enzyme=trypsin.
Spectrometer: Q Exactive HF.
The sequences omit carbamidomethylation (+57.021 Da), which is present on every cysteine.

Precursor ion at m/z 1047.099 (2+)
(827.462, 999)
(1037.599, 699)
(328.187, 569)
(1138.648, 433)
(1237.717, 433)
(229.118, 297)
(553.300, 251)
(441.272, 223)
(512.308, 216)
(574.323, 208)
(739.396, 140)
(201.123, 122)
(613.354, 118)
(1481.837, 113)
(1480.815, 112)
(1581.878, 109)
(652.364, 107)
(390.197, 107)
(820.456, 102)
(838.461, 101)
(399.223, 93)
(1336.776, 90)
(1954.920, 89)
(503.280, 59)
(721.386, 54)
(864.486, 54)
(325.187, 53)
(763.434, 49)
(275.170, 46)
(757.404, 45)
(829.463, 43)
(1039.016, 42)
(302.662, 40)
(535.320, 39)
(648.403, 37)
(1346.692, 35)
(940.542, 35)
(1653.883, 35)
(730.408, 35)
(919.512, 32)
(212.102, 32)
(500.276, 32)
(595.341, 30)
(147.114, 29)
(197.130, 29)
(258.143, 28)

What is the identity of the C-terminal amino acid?
The residue is lysine (K).

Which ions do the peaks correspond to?
y1 147.114, y2 275.170, y3 390.197, y4 503.280, y5 574.323, y7 730.408, y8 827.462, y9 940.542, y10 1037.599, y11 1138.648, y12 1237.717, y13 1336.776, y15 1480.815, y16 1581.878, b2 229.118, b3 328.187, b4 441.272, b5 512.308, b6 613.354, b8 757.404, y2-NH3 258.143, b6-H2O 595.341, b7-H2O 652.364, b8-H2O 739.396, b9-H2O 838.461, a2 201.123, int. PGVA 325.187, int. VAID 399.223, int. PLPGVA 535.320, int. PGVAID 553.300

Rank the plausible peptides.
DIVIATGSVVTPLPGVAIDQK, 99%

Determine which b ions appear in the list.
b2, b3, b4, b5, b6 and b8.

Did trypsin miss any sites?
None present.

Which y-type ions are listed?
y1, y2, y3, y4, y5, y7, y8, y9, y10, y11, y12, y13, y15 and y16.